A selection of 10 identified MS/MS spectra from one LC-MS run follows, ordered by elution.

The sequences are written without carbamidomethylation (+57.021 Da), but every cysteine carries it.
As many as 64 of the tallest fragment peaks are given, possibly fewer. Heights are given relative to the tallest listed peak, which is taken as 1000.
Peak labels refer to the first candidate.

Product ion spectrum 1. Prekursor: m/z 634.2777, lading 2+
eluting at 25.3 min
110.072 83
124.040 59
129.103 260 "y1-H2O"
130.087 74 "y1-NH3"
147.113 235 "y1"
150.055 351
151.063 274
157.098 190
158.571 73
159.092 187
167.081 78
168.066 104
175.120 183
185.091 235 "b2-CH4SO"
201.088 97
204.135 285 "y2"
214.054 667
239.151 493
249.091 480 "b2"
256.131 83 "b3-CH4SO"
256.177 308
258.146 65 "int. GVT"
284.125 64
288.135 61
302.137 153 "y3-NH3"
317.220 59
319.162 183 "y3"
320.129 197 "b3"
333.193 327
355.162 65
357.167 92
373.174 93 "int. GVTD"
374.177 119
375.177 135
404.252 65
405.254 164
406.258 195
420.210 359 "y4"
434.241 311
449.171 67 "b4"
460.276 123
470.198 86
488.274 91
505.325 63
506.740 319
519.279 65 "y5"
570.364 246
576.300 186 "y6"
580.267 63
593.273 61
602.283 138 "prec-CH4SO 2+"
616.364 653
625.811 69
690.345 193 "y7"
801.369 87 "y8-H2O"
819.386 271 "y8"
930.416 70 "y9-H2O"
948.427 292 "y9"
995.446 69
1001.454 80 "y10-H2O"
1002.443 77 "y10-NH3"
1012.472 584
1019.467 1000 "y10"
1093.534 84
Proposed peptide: TM(ox)AEENGVTDGK
Conf.: very strong, 99%
Also possible: none in contention

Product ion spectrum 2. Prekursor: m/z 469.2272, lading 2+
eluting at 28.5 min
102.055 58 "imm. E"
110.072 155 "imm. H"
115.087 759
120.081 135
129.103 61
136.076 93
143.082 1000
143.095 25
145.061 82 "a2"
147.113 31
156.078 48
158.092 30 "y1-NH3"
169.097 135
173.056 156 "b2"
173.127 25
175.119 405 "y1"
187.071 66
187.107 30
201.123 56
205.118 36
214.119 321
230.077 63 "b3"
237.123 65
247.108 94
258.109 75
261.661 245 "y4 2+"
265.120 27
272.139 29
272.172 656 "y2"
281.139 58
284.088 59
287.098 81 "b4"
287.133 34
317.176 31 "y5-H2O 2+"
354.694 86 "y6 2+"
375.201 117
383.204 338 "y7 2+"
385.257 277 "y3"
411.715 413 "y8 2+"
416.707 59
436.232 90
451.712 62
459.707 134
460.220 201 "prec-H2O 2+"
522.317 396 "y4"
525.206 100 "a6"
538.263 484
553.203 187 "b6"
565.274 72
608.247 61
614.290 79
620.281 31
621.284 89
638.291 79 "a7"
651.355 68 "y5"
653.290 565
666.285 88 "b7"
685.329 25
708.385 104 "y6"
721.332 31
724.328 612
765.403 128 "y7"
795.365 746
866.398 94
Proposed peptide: DGGGEHLPR
Conf.: very strong, 99%
Also possible: none in contention

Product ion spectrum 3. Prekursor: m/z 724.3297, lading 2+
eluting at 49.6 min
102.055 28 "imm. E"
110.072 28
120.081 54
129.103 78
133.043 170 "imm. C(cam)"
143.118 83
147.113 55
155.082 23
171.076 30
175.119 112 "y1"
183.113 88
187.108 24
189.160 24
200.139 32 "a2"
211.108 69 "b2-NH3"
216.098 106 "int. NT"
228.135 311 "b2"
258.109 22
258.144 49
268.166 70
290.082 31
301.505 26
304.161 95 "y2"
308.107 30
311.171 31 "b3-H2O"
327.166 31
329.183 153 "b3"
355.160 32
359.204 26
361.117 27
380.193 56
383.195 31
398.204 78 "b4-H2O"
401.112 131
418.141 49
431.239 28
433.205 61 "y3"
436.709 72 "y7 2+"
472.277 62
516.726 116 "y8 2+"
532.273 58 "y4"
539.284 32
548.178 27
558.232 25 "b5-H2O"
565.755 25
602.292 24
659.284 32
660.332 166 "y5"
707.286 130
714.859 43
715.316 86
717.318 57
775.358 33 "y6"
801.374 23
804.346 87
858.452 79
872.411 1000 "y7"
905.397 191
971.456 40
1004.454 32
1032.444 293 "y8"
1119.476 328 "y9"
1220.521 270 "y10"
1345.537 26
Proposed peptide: LNTSCPDQVEER
Conf.: very strong, 99%
Also possible: none in contention

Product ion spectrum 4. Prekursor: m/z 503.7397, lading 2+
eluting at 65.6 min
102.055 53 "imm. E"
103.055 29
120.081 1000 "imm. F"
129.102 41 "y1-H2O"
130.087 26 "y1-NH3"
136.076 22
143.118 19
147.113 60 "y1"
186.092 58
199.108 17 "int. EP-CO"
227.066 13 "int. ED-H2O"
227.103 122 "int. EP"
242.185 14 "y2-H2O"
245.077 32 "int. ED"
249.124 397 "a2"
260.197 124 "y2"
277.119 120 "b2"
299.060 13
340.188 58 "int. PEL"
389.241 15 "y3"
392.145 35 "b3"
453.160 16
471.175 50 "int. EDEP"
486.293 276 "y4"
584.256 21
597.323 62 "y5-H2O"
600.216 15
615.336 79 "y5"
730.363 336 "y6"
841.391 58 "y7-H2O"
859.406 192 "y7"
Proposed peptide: FEDEPELK
Conf.: very strong, 99%
Also possible: none in contention

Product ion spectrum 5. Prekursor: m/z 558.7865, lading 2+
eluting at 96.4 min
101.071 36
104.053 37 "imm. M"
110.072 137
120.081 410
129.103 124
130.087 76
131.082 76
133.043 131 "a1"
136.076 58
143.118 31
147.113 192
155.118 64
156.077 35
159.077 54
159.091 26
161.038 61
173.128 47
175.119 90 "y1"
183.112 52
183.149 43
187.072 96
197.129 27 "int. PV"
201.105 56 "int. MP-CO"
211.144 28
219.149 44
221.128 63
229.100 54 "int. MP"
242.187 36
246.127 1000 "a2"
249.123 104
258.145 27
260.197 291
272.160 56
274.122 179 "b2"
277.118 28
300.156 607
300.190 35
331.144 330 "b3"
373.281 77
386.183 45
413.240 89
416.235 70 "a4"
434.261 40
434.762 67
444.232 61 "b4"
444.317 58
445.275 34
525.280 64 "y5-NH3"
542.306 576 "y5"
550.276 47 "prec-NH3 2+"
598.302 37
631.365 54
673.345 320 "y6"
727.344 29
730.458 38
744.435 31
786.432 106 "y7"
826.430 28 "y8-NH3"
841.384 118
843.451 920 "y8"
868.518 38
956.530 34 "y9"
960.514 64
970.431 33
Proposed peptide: CIGLMPVNGR
Conf.: very strong, 99%
Also possible: none in contention

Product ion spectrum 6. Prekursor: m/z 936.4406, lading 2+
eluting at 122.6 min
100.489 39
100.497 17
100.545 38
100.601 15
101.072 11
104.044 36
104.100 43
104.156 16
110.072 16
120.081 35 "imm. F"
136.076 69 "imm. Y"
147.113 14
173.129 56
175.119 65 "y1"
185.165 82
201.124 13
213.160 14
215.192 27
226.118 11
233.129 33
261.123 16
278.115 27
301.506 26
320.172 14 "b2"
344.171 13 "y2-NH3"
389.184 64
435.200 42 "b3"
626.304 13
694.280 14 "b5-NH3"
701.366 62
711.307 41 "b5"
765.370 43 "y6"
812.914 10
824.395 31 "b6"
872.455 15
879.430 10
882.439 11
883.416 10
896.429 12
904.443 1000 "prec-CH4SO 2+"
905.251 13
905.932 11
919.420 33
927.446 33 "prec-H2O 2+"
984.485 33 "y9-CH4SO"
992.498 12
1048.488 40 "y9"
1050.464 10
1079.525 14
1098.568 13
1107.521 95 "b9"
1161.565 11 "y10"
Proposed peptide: YRDFEIPADM(ox)TGVWR
Conf.: very strong, 99%
Also possible: none in contention

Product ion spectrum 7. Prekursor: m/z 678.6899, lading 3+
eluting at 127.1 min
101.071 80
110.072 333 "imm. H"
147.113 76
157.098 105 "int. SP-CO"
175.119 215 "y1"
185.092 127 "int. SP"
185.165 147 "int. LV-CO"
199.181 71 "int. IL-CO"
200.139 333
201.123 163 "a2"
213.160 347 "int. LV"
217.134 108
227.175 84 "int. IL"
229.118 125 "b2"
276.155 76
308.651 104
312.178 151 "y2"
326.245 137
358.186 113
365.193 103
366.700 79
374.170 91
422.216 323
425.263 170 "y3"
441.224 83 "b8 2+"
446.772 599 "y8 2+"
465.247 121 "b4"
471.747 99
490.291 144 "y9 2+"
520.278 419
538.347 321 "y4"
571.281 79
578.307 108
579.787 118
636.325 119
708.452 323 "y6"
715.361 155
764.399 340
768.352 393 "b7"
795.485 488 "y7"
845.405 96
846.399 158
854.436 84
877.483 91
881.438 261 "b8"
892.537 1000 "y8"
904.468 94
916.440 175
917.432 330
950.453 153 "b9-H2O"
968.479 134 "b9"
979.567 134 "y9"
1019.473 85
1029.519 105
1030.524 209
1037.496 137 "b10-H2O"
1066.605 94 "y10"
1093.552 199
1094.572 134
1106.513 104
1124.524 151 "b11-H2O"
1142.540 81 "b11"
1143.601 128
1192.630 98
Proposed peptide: DLVHSTDLSSSPSGILLHR
Conf.: very strong, 99%
Also possible: none in contention
Likely interfering peptide: NIHAAAHQVSELPFPFEK (3+), giving y1 147.113, y2 276.155, b3 365.193, y4 520.278, b6 578.307, b7 715.361, y6 764.399, y7 877.483, b10 1029.519, y9 1093.552, y10 1192.630

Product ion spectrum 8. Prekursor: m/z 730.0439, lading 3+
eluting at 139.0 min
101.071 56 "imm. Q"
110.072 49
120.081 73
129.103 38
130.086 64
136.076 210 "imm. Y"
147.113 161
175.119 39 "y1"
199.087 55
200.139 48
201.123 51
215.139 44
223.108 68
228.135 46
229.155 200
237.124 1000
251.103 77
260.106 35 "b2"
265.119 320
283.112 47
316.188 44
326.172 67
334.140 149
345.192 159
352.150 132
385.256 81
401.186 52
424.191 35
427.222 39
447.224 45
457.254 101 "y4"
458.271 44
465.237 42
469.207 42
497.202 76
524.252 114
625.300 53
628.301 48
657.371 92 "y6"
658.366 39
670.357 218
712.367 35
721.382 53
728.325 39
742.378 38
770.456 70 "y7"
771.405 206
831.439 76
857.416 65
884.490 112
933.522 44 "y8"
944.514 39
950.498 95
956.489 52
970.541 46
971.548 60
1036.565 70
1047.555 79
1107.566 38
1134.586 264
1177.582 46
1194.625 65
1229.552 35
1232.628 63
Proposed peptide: MQQAELQLQNAYLTVPANR
Conf.: strong, 90%
Also possible: none in contention

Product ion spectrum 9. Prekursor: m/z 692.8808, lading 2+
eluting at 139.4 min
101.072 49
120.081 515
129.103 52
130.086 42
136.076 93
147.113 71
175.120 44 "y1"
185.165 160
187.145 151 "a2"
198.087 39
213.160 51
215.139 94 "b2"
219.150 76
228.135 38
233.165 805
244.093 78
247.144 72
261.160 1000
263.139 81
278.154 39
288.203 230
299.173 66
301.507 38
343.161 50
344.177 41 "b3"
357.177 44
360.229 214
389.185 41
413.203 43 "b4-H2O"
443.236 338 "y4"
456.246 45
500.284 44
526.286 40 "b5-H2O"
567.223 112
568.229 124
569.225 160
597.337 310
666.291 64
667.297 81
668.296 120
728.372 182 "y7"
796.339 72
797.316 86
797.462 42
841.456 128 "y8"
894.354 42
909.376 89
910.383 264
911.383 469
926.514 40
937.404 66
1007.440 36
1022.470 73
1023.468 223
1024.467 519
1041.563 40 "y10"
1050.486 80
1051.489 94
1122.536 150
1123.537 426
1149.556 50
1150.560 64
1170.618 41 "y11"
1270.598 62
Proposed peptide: TLESLIGIDPGNR
Conf.: strong, 90%
Also possible: none in contention

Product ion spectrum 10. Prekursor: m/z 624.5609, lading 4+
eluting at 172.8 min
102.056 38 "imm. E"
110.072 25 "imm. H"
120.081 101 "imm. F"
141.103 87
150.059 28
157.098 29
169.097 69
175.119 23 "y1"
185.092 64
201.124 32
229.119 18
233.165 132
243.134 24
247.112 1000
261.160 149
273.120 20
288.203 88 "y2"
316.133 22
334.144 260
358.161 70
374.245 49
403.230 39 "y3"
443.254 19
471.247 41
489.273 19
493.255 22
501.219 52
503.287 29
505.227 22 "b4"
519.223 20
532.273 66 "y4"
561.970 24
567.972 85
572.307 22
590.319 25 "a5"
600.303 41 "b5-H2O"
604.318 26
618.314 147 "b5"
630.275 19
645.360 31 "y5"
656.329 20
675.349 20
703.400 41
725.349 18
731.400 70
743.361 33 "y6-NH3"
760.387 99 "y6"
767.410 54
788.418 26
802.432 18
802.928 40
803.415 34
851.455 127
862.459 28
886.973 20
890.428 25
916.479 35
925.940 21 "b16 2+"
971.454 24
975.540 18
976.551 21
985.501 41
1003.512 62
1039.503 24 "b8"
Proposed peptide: FEDLLHFHPVIGNSEDLEDLR
Conf.: strong, 90%
Also possible: none in contention

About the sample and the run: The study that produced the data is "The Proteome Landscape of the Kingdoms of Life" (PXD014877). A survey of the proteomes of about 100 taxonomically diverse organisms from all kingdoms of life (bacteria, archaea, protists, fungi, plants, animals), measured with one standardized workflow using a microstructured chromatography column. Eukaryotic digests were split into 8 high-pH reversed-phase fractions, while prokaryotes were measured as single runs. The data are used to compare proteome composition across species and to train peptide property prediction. The sample: organism: Gallus gallus; fraction: high-pH fraction 7. Digested with trypsin. Acquired on Q Exactive with HCD.